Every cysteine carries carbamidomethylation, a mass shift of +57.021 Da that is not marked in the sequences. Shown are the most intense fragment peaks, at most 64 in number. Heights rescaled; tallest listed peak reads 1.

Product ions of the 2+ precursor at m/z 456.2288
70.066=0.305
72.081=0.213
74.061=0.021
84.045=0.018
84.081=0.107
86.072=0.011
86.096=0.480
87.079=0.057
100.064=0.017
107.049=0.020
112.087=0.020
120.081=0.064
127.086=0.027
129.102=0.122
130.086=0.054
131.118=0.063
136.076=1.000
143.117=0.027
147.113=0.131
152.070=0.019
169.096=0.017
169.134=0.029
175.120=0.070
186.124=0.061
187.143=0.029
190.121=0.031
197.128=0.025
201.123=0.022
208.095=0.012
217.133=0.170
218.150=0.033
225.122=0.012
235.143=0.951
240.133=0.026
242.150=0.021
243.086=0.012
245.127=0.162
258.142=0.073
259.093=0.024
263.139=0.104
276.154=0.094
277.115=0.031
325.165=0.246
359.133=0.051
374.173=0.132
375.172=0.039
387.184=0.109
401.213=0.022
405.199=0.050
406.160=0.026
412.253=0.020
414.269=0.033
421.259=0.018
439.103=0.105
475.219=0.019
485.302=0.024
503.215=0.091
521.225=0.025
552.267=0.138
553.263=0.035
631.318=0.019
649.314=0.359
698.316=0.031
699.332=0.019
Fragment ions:
* 147.113 = y_1 +K
* 276.154 = y_2 +E
* 405.199 = y_3 +E
* 552.267 = y_4 +F
* 649.314 = y_5 +P
* 325.165 = y_5²⁺
* 263.139 = b_2 +YV
* 129.102 = y_1-H2O
* 130.086 = y_1-NH3
* 258.142 = y_2-H2O
* 387.184 = y_3-H2O
* 631.318 = y_5-H2O
* 245.127 = b_2-H2O
* 235.143 = a_2
* 169.134 = internal VP-CO
* 197.128 = internal VP
* 259.093 = internal EE
* 374.173 = internal PFE
* 406.160 = internal FEE
* 503.215 = internal PFEE
* 70.066 = imm P
* 72.081 = imm V
* 84.045 = imm E-H2O
* 84.081 = imm K-NH3
* 120.081 = imm F
* 136.076 = imm Y
Potential peptides:
- YVPFEEK	98%
Monoisotopic mass: 910.4436 Da | Cleavages seen: 5 of 6 | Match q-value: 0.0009 | Precursor neutral mass: 910.443 Da

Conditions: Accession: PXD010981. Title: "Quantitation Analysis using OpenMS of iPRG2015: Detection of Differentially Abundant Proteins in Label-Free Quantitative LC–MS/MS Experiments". Origin (species): Saccharomyces cerevisiae. Recorded for this sample: strain: S288c (ATCC 204508); material: tryptic digest of whole cells with spiked-in protein digests; spike-in mixture: sample 1. For digestion, trypsin was used. Instrument = Q Exactive; fragmentation = HCD.